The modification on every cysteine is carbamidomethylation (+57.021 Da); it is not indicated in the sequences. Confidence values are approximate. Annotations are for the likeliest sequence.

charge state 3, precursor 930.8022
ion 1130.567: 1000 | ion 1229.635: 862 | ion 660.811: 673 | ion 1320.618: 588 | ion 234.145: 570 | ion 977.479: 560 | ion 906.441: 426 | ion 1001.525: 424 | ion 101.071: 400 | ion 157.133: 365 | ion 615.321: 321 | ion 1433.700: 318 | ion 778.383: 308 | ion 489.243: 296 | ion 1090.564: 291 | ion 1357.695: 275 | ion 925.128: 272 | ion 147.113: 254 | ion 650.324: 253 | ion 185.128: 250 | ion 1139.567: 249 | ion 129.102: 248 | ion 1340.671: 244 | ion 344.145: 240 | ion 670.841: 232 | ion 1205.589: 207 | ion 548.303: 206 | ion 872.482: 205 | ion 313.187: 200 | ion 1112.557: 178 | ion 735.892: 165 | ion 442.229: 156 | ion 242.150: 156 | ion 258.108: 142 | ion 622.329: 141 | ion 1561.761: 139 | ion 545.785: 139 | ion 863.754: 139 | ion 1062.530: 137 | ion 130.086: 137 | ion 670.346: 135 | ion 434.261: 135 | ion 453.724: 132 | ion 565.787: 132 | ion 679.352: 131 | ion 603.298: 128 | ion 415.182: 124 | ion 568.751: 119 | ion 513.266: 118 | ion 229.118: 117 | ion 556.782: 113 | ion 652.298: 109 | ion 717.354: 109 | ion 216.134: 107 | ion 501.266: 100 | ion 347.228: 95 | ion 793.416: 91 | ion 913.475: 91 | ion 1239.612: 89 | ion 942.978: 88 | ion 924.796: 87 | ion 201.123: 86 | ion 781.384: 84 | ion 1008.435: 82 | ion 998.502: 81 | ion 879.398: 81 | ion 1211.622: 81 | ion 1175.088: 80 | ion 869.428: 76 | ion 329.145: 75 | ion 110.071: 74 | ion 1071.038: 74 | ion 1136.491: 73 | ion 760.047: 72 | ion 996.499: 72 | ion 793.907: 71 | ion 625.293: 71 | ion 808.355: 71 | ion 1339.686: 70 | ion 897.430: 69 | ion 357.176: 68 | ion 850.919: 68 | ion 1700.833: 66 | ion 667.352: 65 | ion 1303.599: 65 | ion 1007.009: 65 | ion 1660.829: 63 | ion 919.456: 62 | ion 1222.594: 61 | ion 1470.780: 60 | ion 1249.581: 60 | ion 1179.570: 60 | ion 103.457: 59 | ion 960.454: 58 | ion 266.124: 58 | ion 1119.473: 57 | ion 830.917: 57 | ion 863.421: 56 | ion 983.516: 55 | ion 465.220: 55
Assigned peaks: y1 = 147.11, y2 = 234.15, y3 = 347.23, y4 = 434.26, y5 = 548.30, y8 = 872.48, y9 = 1001.53, y9++ = 501.27, y10 = 1130.57, y10++ = 565.79, y11 = 1229.64, y11++ = 615.32, y12 = 1357.70, y12++ = 679.35, y13 = 1470.78, y13++ = 735.89, y15 = 1700.83, y15++ = 850.92, y17++ = 942.98, y18++ = 1007.01, y19++ = 1071.04, y20++ = 1139.57, y21++ = 1175.09, y22++ = 1239.61, y23+++ = 869.43, b2 = 185.13, b3 = 313.19, b4 = 442.23, b5 = 513.27, b6 = 650.32, b7 = 778.38, b8 = 906.44, b8++ = 453.72, b9 = 977.48, b9++ = 489.24, b10 = 1090.56, b10++ = 545.79, b11 = 1205.59, b11++ = 603.30, b12 = 1320.62, b12++ = 660.81, b13 = 1433.70, b13++ = 717.35, b14 = 1561.76, b14++ = 781.38, b15 = 1660.83, b15++ = 830.92, b22++ = 1222.59, y1-H2O = 129.10, y1-NH3 = 130.09, y2-H2O = 216.13, y9-H2O = 983.52, y10-H2O = 1112.56, y10-H2O++ = 556.78, y11-H2O = 1211.62, y12-H2O = 1339.69, y12-NH3 = 1340.67, y12-H2O++ = 670.35, y12-NH3++ = 670.84, y18-NH3++ = 998.50, y19-NH3++ = 1062.53, b9-NH3 = 960.45, b12-NH3 = 1303.60, b12-NH3++ = 652.30, a2 = 157.13, a6 = 622.33, parent-H2O+++ = 924.80, parent-NH3+++ = 925.13, SL internal = 201.12, LD internal = 229.12, LQ internal = 242.15, QE internal = 258.11, HQ internal = 266.12, QEA internal = 329.15, LDD internal = 344.15, DLQ internal = 357.18, ALDD internal = 415.18, AHQQ internal = 465.22, imm Q = 101.07, imm H = 110.07
Hits:
1. ALQEAHQQALDDLQVEED(-h2o)KVNSLSK [good, 85%]
Mods: dehydration on D18 | Elemental formula: C118H192N34O44 | Explained intensity: 91% | Backbone bonds with an ion: 21 of 24 | Protein match: Myosin-6 (MYH6, P13533) | Position in protein: 1000-1024 | Taxon: Homo sapiens | Precursor neutral mass: 2789.385 Da | Order not shown by the fragments: A1-L2, D18-V20

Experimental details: The sample was taken from Homo sapiens. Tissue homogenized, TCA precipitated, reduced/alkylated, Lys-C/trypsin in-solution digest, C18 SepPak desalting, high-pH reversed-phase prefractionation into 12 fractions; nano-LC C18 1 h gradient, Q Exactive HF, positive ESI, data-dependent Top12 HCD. Experimental condition: material: right atrium biopsy; clinical group: mitral valve regurgitation; fraction: 2. The proteins were cleaved with trypsin. MS/MS fragmentation: HCD.